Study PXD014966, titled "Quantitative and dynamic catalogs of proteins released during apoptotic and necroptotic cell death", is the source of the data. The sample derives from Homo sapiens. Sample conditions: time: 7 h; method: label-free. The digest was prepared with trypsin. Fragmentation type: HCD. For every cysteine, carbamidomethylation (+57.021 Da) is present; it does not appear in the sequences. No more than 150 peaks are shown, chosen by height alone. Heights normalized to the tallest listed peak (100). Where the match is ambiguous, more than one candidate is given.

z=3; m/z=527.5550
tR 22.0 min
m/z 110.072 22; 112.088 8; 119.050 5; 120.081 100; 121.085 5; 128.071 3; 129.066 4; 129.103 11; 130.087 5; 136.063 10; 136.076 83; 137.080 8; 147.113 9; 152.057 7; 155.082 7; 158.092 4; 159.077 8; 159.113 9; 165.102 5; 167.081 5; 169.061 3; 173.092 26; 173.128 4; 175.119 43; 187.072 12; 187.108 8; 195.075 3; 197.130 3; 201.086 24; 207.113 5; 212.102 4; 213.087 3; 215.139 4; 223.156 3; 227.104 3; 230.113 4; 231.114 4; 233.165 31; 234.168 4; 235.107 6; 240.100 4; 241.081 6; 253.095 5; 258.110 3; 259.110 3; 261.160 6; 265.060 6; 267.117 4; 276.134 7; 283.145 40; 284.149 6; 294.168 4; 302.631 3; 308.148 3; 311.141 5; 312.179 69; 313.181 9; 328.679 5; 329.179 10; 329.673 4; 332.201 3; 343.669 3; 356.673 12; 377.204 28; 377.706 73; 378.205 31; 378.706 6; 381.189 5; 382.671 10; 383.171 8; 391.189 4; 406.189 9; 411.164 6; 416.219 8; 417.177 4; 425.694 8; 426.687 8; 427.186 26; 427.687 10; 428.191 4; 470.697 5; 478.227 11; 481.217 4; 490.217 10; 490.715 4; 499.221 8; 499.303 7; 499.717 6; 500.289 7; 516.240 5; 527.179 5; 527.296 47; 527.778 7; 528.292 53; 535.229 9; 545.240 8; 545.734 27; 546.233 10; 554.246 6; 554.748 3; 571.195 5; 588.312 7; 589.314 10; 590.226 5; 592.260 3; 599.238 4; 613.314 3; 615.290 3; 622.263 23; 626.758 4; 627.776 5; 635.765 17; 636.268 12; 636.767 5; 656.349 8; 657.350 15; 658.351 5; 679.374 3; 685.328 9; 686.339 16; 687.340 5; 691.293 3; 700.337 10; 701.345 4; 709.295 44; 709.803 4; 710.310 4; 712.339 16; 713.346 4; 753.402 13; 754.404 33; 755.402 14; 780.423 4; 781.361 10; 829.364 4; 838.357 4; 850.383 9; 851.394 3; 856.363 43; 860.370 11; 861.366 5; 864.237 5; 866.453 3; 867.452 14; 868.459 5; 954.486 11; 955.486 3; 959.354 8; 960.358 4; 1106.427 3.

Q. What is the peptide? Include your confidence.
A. YFSADHCSSVDHR
Reliability: very high, 99%
Also possible: n/a

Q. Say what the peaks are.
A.
175.119: y1 +R
312.179: y2 +H
613.314: y5 +SVD
700.337: y6 +S
860.370: y7 +C
499.221: y8^2 +H
592.260: y10^2 +AD
635.765: y11^2 +S
709.295: y12^2 +F
311.141: b2 +YF
158.092: y1-17
294.168: y2-18
490.217: y8-18^2
626.758: y11-18^2
283.145: a2
411.164: internal-SADH
110.072: immonium H
112.088: immonium R-17
120.081: immonium F
136.076: immonium Y
121.085: immonium F 13C
137.080: immonium Y 13C
284.149: a2 13C
313.181: y2 13C
490.715: y8-18^2 13C
499.717: y8^2 13C
636.268: y11^2 13C
636.767: y11^2 13C2
701.345: y6 13C
709.803: y12^2 13C
710.310: y12^2 13C2
861.366: y7 13C

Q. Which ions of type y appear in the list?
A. y1, y2, y5, y6, y7, y8, y10, y11 and y12.

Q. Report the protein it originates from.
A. Zinc finger protein 318 (ZNF318, Q5VUA4), residues 639 to 651.

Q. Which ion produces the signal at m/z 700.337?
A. The peak at m/z 700.337 is y6: the last 6 residues (SSVDHR), charge 1+.